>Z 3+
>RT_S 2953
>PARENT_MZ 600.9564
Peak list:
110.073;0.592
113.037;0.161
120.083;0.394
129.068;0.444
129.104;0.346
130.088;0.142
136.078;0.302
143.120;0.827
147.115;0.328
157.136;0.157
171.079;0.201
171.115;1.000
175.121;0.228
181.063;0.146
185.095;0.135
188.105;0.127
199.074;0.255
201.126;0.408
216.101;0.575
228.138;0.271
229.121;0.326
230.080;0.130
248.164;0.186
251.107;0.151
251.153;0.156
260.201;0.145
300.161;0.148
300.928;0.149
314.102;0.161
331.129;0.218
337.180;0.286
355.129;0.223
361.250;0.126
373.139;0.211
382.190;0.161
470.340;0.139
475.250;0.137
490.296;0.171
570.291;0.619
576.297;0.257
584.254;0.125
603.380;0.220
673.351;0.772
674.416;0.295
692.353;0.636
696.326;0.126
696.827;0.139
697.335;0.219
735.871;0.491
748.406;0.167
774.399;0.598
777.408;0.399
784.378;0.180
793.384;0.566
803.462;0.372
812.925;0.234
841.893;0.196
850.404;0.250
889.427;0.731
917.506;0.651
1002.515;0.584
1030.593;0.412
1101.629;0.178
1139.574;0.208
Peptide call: TNDSPFHLDTPTNWR (prob. 0.99)
Modifications: none | Formula: C79H113N23O26 | Theoretical neutral mass: 1799.8227 Da | Precursor mass error: +13.7 ppm | Matched intensity: 53% | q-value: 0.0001 | Species: Carnobacterium divergens | Precursor neutral mass: 1799.847 Da
Peaks accounted for: 110.073: imm(H), 120.083: imm(F), 175.121: y1, 185.095: int. SP, 188.105: a2, 199.074: b2-17, 201.126: int. LD-28, 216.101: b2, 229.121: int. LD, 230.080: int. ND, 251.153: int. HL, 300.161: int. TPT, 314.102: b3-17, 331.129: b3, 337.180: y5(2+), 382.190: int. PFH, 475.250: y3, 570.291: y9(2+), 576.297: y4, 673.351: y5, 692.353: y11(2+), 735.871: y12(2+), 774.399: y6, 784.378: y13-18(2+), 793.384: y13(2+), 841.893: y14-17(2+), 850.404: y14(2+), 889.427: y7, 1002.515: y8, 1139.574: y9
Further peaks fit a co-eluting peptide: VALNEALEITK/2 at m/z 600.85, with 147.115: y1, 171.115: b2, 248.164: y2, 361.250: y3, 490.296: y4, 603.380: y5, 674.416: y6, 803.462: y7, 917.506: y8, 1030.593: y9, 1101.629: y10

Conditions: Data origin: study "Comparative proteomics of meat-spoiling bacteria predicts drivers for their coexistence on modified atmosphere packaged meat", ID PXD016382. Sample details: material: bacterial cells; medium: meat simulation medium; time: exponential growth phase. Peptides were produced with trypsin as the protease. Measured on Q Exactive HF-X (HCD).